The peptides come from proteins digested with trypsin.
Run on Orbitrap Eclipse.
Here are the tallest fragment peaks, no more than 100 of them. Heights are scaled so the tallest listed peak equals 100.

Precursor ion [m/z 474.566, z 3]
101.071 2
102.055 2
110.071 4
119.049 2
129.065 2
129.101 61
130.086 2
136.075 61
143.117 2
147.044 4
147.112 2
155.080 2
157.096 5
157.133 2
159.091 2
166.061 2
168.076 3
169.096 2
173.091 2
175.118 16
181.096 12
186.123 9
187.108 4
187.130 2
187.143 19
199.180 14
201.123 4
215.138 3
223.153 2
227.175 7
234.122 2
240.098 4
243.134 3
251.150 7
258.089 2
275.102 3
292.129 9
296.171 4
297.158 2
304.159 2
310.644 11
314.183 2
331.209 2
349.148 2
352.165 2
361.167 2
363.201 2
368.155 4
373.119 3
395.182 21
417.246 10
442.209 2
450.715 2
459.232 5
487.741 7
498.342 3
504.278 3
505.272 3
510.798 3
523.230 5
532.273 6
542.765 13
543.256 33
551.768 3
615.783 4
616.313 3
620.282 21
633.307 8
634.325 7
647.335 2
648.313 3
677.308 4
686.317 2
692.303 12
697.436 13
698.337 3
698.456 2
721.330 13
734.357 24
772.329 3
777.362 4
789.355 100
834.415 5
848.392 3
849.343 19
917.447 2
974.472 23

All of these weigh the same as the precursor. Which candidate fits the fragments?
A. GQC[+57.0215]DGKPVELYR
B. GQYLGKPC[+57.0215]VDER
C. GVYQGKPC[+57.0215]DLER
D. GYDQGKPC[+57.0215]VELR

Answer: C (GVYQGKPC[+57.0215]DLER).

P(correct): 0.99
Marked peaks: y1 +R at 175.118, y2 +E at 304.159, y3 +L at 417.246, y4 +D at 532.273, y5 +C[+57.0215] at 692.303, y6 +P at 789.355, y6(2+) at 395.182, y7 +K at 917.447, y7(2+) at 459.232, y8 +G at 974.472, y8(2+) at 487.741, y9(2+) +Q at 551.768, y10(2+) +Y at 633.307, b2 +GV at 157.096, y6-17 at 772.329, y7-17(2+) at 450.715, y9-18(2+) at 542.765, y9-17(2+) at 543.256, b6-17 at 616.313, b11-17(2+) at 615.783, a2 at 129.101, GK internal at 186.123, LE-28 internal at 215.138, LE internal at 243.134, PC[+57.0215] internal at 258.089, YQ internal at 292.129, QGK internal at 314.183, YQG internal at 349.148, PC[+57.0215]D internal at 373.119, Q immonium at 101.071, E immonium at 102.055, Y immonium at 136.075
Probably mixed in: LLTPC[+57.0215]STR, charge 2, m/z 474.25; its peaks: b2 at 227.175, y3 at 363.201, y4 at 523.230, y5 at 620.282, y6 at 721.330, y7 at 834.415